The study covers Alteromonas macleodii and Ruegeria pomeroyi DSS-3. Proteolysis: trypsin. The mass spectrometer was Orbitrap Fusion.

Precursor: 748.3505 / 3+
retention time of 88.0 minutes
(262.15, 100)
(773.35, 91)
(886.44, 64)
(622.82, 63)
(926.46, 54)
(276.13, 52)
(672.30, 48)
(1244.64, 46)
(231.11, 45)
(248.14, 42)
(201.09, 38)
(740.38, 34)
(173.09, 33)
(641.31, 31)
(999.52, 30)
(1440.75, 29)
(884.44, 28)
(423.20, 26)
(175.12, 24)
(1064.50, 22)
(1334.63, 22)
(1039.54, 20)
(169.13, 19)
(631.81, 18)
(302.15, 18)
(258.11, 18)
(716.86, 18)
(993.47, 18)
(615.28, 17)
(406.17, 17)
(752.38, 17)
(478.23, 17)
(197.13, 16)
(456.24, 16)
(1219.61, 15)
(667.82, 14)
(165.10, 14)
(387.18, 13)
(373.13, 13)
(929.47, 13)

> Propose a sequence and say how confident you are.
QFFQETGAN[Deamidated]GYIITGHTDSR (prob. 0.98)

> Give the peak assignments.
262.15 [y2], 773.35 [y7], 886.44 [y8], 276.13 [b2], 672.30 [y6], 248.14 [a2], 999.52 [y9], 423.20 [b3], 175.12 [y1], 1334.63 [y12], 258.11 [int QE], 615.28 [y5], 406.17 [b3-NH3], 478.23 [y4], 1219.61 [y11], 667.82 [y12^2+]

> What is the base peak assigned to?
Peak m/z 262.15 -> y2: the last 2 residues (SR), charge 1+.

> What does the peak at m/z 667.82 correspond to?
That peak, m/z 667.82, is y12^2+: the last 12 residues (NGYIITGHTDSR), charge 2+.